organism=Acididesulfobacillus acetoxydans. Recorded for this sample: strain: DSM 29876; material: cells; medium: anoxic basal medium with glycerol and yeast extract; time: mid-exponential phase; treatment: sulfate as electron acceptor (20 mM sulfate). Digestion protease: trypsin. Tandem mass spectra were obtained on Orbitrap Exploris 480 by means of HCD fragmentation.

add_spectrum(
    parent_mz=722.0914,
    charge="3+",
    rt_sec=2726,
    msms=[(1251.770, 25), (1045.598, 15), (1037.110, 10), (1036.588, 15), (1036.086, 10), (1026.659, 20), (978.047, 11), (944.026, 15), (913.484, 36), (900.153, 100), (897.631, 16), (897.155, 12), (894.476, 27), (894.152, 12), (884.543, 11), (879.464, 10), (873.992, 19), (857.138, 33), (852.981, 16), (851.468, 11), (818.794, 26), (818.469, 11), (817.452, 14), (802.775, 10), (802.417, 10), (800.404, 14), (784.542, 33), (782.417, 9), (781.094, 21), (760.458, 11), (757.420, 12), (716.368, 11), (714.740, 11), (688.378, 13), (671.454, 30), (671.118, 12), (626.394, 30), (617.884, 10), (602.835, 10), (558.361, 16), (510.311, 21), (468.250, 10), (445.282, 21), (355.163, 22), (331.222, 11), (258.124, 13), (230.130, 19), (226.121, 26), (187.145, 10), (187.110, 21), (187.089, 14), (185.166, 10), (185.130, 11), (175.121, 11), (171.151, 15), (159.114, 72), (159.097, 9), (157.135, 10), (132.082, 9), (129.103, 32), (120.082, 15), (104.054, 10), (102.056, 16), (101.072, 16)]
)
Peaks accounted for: 159.11 y_3++; 445.28 y_5; 558.36 y_6; 671.45 y_7; 784.54 y_8; 897.63 y_9; 1026.66 y_10; 1251.77 y_12; 626.39 y_12++; 800.40 b_7; 913.48 b_8; 129.10 y_1-H2O; 617.88 y_12-NH3++; 851.47 b_15-H2O++; 355.16 int(PQE); 468.25 int(IPQE); 101.07 Q immonium; 102.06 E immonium; 104.05 M immonium
Top hit: PNDKIMTIPQELLILGAAVK (90%)
Molecular formula: C98H170N24O28S
Error: +8.6 ppm
Protein: Methylase involved in ubiquinone/menaquinone biosynthesis (DEACI_1738, A0A8S0XZV2)
Residues: 2-21
Species: Acididesulfobacillus acetoxydans
Residues the ladder does not order: P1-T7, P9-Q10, G16-A17, A18-K20